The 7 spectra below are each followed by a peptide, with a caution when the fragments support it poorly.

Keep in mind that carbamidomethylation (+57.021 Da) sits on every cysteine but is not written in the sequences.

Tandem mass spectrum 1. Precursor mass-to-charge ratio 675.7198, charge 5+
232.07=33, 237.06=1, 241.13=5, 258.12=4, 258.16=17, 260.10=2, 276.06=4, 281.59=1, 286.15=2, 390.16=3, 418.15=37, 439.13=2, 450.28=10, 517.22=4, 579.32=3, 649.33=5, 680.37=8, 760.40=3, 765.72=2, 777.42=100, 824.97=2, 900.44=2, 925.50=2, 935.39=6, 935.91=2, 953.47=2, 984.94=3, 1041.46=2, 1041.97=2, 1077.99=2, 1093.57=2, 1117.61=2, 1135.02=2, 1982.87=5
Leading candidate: CAWVCDYYAEHAEAFLRDQIVPTEFRK
Est. probability: 90%
Chemical formula: C152H220N40O44S2
Precursor mass error: -0.7 ppm
Bonds covered: 8 of 26
Protein's organism: Nitrososphaera viennensis
Residues whose order the peaks leave open: C1-A2, C5-A9, E10-A14, F15-V21, T23-E24, F25-K27
Ion assignments:
777.42,y6
418.15,b3
232.07,b2
258.16,internal-WV-CO
450.28,y3
680.37,y5
517.22,b4
276.06,internal-CD
258.12,internal-AW
760.40,y6-NH3
390.16,a3
1093.57,y18^2+
439.13,internal-CDY
824.97,y13^2+
286.15,internal-WV

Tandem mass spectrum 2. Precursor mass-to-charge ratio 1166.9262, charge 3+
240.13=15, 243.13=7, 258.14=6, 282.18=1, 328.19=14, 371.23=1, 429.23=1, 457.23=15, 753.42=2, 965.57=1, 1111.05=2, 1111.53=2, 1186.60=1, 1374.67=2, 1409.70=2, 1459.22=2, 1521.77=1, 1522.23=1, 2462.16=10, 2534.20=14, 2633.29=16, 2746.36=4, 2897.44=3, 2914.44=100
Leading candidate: DVLEKPAIVAGGGAPEAYIANELRQWSSSQEGR
Est. probability: 60%
Ion assignments:
2914.44,y28
2633.29,y25
240.13,internal-EK-H2O
457.23,b4
2534.20,y24
328.19,b3
243.13,internal-LE
258.14,internal-EK
2746.36,y26
2897.44,y28-NH3
753.42,b7
1111.05,y19^2+
1521.77,y29^2+
429.23,a4
965.57,b9
371.23,internal-LEK

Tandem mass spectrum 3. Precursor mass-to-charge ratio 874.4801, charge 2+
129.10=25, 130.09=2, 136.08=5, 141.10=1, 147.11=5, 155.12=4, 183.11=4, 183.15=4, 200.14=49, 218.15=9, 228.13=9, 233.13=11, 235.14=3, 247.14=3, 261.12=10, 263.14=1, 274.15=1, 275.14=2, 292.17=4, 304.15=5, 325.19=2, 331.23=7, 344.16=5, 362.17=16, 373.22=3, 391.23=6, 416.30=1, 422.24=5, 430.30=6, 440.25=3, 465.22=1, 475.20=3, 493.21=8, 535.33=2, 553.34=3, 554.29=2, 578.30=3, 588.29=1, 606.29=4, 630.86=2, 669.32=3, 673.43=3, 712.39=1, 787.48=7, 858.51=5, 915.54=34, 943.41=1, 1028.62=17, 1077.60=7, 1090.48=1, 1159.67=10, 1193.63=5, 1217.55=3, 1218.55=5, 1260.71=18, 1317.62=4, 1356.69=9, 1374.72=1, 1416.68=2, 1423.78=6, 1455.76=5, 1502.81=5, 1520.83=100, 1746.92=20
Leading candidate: NIPYTMLGANGSILRK
Est. probability: 99%
Chemical formula: C77H130N22O22S
Precursor mass error: +0.3 ppm
Bonds covered: 11 of 15
Protein's organism: Nitrososphaera viennensis
Residues whose order the peaks leave open: N1-I2, G11-I13, L14-R15
Ion assignments:
1520.83,y14
200.14,a2
915.54,y9
129.10,y1-H2O
1260.71,y12
1028.62,y10
362.17,internal-PYT
233.13,internal-PY-CO
261.12,internal-PY
1159.67,y11
228.13,b2
493.21,internal-PYTM
787.48,y7
1423.78,y13
1502.81,y14-H2O
147.11,y1
136.08,Imm-Y
344.16,internal-PYT-H2O
858.51,y8
606.29,internal-PYTML
673.43,y6
130.09,y1-NH3
630.86,y12^2+
325.19,b3
712.39,y13^2+
416.30,y3

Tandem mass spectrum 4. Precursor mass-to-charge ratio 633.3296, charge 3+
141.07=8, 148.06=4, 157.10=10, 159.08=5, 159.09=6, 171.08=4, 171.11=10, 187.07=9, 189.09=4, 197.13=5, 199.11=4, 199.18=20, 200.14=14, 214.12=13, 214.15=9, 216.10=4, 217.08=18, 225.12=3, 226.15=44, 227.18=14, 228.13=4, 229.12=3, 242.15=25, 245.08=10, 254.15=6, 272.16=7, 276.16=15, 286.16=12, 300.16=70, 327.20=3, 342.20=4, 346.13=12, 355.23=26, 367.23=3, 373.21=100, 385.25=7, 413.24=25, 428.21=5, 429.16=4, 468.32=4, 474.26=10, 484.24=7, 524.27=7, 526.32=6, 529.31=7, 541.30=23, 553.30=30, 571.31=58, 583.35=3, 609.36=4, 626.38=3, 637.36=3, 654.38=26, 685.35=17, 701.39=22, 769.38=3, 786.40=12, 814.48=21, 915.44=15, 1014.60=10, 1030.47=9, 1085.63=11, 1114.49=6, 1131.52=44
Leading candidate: ADLLQLITDETNPTPKE
Est. probability: 99%
Chemical formula: C82H136N20O31
Precursor mass error: -0.6 ppm
Bonds covered: 15 of 16
Protein's organism: Nitrososphaera viennensis
Residues whose order the peaks leave open: A1-D2
Ion assignments:
373.21,y3
300.16,b3
571.31,y5
1131.52,y10
226.15,internal-PK
553.30,y5-H2O
355.23,internal-LLQ
654.38,b6
242.15,internal-LQ
413.24,b4
541.30,b5
199.18,internal-LL-CO
217.08,internal-TD
685.35,y6
276.16,y2
915.44,y8
227.18,internal-LL
286.16,y5^2+
346.13,internal-TDE
786.40,y7
245.08,internal-DE
171.11,internal-PT-CO
474.26,y4
1030.47,y9
187.07,b2
214.15,internal-LQ-CO
272.16,a3
385.25,a4
524.27,b5-NH3
1114.49,y10-NH3
159.08,a2
216.10,internal-TN
199.11,internal-PT
342.20,internal-DLL
148.06,y1
189.09,internal-TD-CO
626.38,a6
327.20,internal-TPK
637.36,b6-NH3
769.38,y7-NH3
229.12,y4-NH3^2+

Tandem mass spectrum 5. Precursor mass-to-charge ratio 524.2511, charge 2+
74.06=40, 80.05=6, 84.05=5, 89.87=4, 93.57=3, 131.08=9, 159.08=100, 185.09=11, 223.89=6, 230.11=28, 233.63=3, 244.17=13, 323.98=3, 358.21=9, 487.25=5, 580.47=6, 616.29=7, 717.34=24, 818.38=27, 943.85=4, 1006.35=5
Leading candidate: TGATTEENPK
Est. probability: 99%
Chemical formula: C42H70N12O19
Precursor mass error: -0.4 ppm
Bonds covered: 7 of 9
Protein's organism: Nitrososphaera viennensis
Residues whose order the peaks leave open: T1-G2, P9-K10
Ion assignments:
159.08,b2
74.06,a1
230.11,b3
818.38,y7
717.34,y6
244.17,y2
131.08,a2
358.21,y3
616.29,y5
84.05,Imm-E-H2O
487.25,y4

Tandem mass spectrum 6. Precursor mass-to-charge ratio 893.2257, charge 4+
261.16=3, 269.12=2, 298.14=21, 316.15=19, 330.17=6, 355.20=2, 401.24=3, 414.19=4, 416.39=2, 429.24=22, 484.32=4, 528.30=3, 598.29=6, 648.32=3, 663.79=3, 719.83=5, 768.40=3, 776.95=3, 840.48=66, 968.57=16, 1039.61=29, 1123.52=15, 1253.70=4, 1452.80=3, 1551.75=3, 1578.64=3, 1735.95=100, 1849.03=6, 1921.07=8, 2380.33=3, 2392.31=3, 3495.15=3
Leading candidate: VSEIVENCQHELLVALPSVAQDVAKPMQPVLR
Est. probability: 90%
Chemical formula: C156H261N43O48S2
Precursor mass error: -0.2 ppm
Bonds covered: 13 of 31
Protein's organism: Nitrososphaera viennensis
Residues whose order the peaks leave open: V1-E3, E6-L12, V14-A15, P17-V19, A20-Q21, D22-V23, P26-Q28, P29-R32
Ion assignments:
1735.95,y16
840.48,y7
1039.61,y9
429.24,b4
298.14,b3-H2O
316.15,b3
968.57,y8
330.17,internal-SEI
1849.03,y17
719.83,b12^2+
484.32,y4
1253.70,y11
528.30,b5
401.24,a4
1452.80,y13
1551.75,b13
355.20,internal-PSVA

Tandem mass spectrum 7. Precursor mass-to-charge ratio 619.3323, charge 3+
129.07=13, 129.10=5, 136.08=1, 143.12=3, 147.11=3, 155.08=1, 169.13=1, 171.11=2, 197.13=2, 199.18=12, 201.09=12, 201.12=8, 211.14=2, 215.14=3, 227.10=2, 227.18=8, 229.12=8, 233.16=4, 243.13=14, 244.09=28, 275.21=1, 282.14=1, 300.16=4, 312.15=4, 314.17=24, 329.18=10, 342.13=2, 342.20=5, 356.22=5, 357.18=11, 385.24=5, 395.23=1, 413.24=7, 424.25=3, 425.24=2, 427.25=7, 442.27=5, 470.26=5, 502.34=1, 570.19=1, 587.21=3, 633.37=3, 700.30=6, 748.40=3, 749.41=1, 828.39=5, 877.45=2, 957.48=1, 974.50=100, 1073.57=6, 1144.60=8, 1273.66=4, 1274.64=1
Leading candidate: GADLLIEAVPEDMNLKK
Est. probability: 99%
Chemical formula: C81H138N20O27S
Precursor mass error: -0.6 ppm
Bonds covered: 14 of 16
Protein's organism: Nitrososphaera viennensis
Residues whose order the peaks leave open: G1-A2, N14-L15
Ion assignments:
974.50,y8
244.09,b3
314.17,internal-IEA
243.13,internal-IE
129.07,b2
199.18,internal-LL-CO
201.09,internal-EA
357.18,b4
329.18,a4
229.12,internal-DL
1144.60,y10
227.18,internal-LL
201.12,internal-DL-CO
427.25,internal-LIEA
413.24,internal-ADLL
1073.57,y9
700.30,internal-PEDMNL
442.27,a5
470.26,b5
356.22,internal-LIE
129.10,y1-H2O
342.20,internal-DLL
300.16,internal-ADL
1273.66,y11
748.40,y6
215.14,internal-IE-CO
587.21,internal-PEDMN
147.11,y1
633.37,y5
143.12,internal-AV-CO
877.45,y7
197.13,internal-VP
171.11,internal-AV
342.13,internal-PED
227.10,internal-PE
957.48,y8-NH3
502.34,y4
275.21,y2
169.13,internal-VP-CO

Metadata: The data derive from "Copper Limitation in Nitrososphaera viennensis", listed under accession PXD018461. Species of origin: Nitrososphaera viennensis EN76. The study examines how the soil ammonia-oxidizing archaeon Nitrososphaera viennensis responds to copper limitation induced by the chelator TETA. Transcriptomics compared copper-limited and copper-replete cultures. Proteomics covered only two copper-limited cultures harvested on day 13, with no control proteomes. Peptides were generated by digestion with trypsin. Acquired on Q Exactive Plus. Fragments with a clear isotope pattern were recalculated as singly charged ions.